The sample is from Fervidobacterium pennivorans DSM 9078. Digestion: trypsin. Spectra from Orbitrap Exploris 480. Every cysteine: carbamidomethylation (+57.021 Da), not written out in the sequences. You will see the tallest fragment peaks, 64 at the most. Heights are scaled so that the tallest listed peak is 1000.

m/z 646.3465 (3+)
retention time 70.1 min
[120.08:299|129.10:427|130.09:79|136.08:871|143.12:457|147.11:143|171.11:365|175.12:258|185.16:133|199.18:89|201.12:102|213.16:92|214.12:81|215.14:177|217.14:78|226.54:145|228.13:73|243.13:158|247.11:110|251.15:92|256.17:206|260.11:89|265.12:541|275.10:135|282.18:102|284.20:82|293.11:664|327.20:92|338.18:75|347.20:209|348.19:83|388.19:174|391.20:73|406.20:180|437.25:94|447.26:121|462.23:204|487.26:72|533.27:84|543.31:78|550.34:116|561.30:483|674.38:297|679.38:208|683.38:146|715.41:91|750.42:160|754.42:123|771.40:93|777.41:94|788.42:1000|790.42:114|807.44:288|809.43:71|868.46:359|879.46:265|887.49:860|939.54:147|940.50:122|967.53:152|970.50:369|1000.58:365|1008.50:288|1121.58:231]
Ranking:
* GRIEINANVYQEIVYR: 99%
PTMs: none
Molecular formula: C86H137N25O26
Theoretical neutral mass: 1936.0167 Da
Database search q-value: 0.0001
Protein match: Asp23/Gls24 family envelope stress response protein (Ferpe_0903, H9UBX1)
Location: 2-17
Protein's organism: Fervidobacterium pennivorans
Measured neutral mass: 1936.018 Da
Fragment ions:
[120.08:299 (unknown)|129.10:427 (unknown)|130.09:79 (unknown)|136.08:871 (Y immonium)|143.12:457 (unknown)|147.11:143 (unknown)|171.11:365 (unknown)|175.12:258 (y1)|185.16:133 (unknown)|199.18:89 (unknown)|201.12:102 (unknown)|213.16:92 (unknown)|214.12:81 (unknown)|215.14:177 (unknown)|217.14:78 (unknown)|226.54:145 (unknown)|228.13:73 (unknown)|243.13:158 (unknown)|247.11:110 (unknown)|251.15:92 (unknown)|256.17:206 (unknown)|260.11:89 (unknown)|265.12:541 (unknown)|275.10:135 (unknown)|282.18:102 (unknown)|284.20:82 (unknown)|293.11:664 (unknown)|327.20:92 (unknown)|338.18:75 (y2)|347.20:209 (unknown)|348.19:83 (unknown)|388.19:174 (unknown)|391.20:73 (int(VYQ))|406.20:180 (unknown)|437.25:94 (y3)|447.26:121 (unknown)|462.23:204 (unknown)|487.26:72 (unknown)|533.27:84 (unknown)|543.31:78 (unknown)|550.34:116 (y4)|561.30:483 (unknown)|674.38:297 (unknown)|679.38:208 (y5)|683.38:146 (b6)|715.41:91 (unknown)|750.42:160 (unknown)|754.42:123 (b7)|771.40:93 (unknown)|777.41:94 (unknown)|788.42:1000 (unknown)|790.42:114 (unknown)|807.44:288 (y6)|809.43:71 (unknown)|868.46:359 (b8)|879.46:265 (unknown)|887.49:860 (unknown)|939.54:147 (a9)|940.50:122 (y15 2+)|967.53:152 (b9)|970.50:369 (y7)|1000.58:365 (unknown)|1008.50:288 (unknown)|1121.58:231 (unknown)]
Further peaks fit a co-eluting peptide: EYIVNIVDATR [z=2] - b2 293.11, y3 347.20, b3 406.20, y4 462.23, y5 561.30, y6 674.38, y7 788.42, y8 887.49, y9 1000.58